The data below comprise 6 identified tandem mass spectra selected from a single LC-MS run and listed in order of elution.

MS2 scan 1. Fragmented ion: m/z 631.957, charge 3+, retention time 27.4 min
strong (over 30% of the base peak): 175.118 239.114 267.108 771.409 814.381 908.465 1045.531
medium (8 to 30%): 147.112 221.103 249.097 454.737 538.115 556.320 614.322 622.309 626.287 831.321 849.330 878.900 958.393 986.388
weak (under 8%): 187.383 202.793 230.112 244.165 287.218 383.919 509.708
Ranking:
  HESSSYSAHHSQNGPIR - high
Intensity explained: 86% | Backbone bonds with an ion: 7 of 16
Fragment matches: {"175.12": "y1", "239.11": "a2", "249.10": "b2-H2O", "267.11": "b2", "454.74": "y8^2", "556.32": "y5", "626.29": "precursor-NH3^3", "771.41": "y7", "814.38": "y15^2", "831.32": "b8-H2O", "849.33": "b8", "878.90": "y16^2", "908.47": "y8", "958.39": "a9", "986.39": "b9", "1045.53": "y9"}

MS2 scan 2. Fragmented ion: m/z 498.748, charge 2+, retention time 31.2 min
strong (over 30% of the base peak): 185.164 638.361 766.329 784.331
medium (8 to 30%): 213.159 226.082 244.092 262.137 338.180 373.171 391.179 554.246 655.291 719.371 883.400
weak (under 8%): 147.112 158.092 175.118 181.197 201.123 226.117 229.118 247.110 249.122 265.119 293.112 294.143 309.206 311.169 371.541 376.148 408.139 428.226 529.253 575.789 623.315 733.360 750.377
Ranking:
  LVETYEDK - very high
Intensity explained: 70% | Backbone bonds with an ion: 7 of 7
Fragment matches: {"147.11": "y1", "185.16": "a2", "201.12": "int VE-CO", "213.16": "b2", "229.12": "int VE", "262.14": "y2", "265.12": "int TY", "293.11": "int YE", "373.17": "y3-H2O", "391.18": "y3", "408.14": "int YED", "554.25": "y4", "655.29": "y5", "766.33": "y6-H2O", "784.33": "y6", "883.40": "y7"}

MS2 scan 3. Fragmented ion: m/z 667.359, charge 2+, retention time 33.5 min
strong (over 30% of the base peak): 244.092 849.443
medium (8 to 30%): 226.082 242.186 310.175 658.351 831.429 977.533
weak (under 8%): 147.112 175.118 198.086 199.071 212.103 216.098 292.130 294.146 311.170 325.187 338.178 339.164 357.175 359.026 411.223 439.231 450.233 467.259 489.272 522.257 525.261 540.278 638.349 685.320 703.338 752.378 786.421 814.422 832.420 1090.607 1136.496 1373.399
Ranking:
  ENLKPNLNTYK - very high
Intensity explained: 86% | Backbone bonds with an ion: 8 of 10
Fragment matches: {"147.11": "y1", "212.10": "int PN", "216.10": "a2", "226.08": "b2-H2O", "242.19": "int LK", "244.09": "b2", "310.18": "y2", "325.19": "int PNL", "339.16": "b3-H2O", "357.18": "b3", "411.22": "y3", "439.23": "int PNLN", "467.26": "b4-H2O", "489.27": "y8^2", "525.26": "y4", "540.28": "int PNLNT", "638.35": "y5", "658.35": "precursor-H2O^2", "703.34": "int PNLNTY", "831.43": "y7-H2O", "832.42": "y7-NH3", "849.44": "y7", "977.53": "y8"}

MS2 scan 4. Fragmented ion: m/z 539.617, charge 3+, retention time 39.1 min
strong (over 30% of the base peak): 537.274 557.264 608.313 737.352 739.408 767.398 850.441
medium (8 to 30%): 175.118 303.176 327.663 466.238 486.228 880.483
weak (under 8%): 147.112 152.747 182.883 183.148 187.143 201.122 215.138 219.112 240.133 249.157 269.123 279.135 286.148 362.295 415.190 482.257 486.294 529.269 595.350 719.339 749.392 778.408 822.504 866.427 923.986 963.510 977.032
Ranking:
  REEAAPLIEAAYQR - very high
Intensity explained: 90% | Backbone bonds with an ion: 12 of 13
Fragment matches: {"175.12": "y1", "240.13": "int AAP", "269.12": "b2-NH3", "279.14": "b5^2", "286.15": "b2", "303.18": "y2", "327.66": "b6^2", "415.19": "b3", "466.24": "y3", "482.26": "y8^2", "486.23": "b4", "529.27": "a5", "537.27": "y4", "557.26": "b5", "608.31": "y5", "719.34": "y6-H2O", "737.35": "y6", "739.41": "a7", "749.39": "b7-H2O", "767.40": "b7", "850.44": "y7", "880.48": "b8", "963.51": "y8"}

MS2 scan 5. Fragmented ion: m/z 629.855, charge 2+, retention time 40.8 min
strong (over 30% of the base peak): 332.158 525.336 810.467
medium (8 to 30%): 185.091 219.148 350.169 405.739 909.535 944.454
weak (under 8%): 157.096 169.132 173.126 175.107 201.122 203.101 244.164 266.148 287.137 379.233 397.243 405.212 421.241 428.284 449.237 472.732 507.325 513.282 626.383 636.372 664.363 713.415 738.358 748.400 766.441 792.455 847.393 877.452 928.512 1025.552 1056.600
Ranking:
  TTFVPSTPPALK - very high
Intensity explained: 76% | Backbone bonds with an ion: 7 of 11
Fragment matches: {"175.11": "a2", "185.09": "b2-H2O", "203.10": "b2", "266.15": "int PPA", "332.16": "b3-H2O", "350.17": "b3", "379.23": "int PPAL", "405.74": "y8^2", "421.24": "a4", "428.28": "y4", "449.24": "b4", "525.34": "y5", "626.38": "y6", "713.42": "y7", "792.46": "y8-H2O", "810.47": "y8", "909.54": "y9", "1056.60": "y10"}

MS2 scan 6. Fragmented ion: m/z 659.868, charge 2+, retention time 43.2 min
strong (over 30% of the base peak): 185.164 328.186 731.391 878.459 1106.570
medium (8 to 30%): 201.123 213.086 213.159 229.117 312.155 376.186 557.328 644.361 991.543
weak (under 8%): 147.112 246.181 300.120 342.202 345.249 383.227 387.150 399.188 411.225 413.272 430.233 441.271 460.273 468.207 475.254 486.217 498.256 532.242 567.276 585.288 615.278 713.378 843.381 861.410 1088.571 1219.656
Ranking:
  VIDLFSSPDVVK - very high
Intensity explained: 93% | Backbone bonds with an ion: 11 of 11
Fragment matches: {"147.11": "y1", "185.16": "a2", "201.12": "int ID-CO", "213.09": "int PD", "213.16": "b2", "229.12": "int ID", "246.18": "y2", "300.12": "int SPD", "312.16": "int PDV", "328.19": "b3", "342.20": "int IDL", "345.25": "y3", "376.19": "int DLF", "387.15": "int SSPD", "399.19": "int SPDV", "411.23": "int PDVV", "413.27": "a4", "441.27": "b4", "460.27": "y4", "557.33": "y5", "644.36": "y6", "713.38": "y7-H2O", "731.39": "y7", "878.46": "y8", "991.54": "y9", "1106.57": "y10", "1219.66": "y11"}

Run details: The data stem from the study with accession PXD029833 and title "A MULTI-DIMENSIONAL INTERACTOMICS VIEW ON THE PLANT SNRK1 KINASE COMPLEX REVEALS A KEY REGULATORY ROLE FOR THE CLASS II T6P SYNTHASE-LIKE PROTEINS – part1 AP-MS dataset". The biological material was derived from Arabidopsis thaliana. Proteins were cut into peptides with trypsin.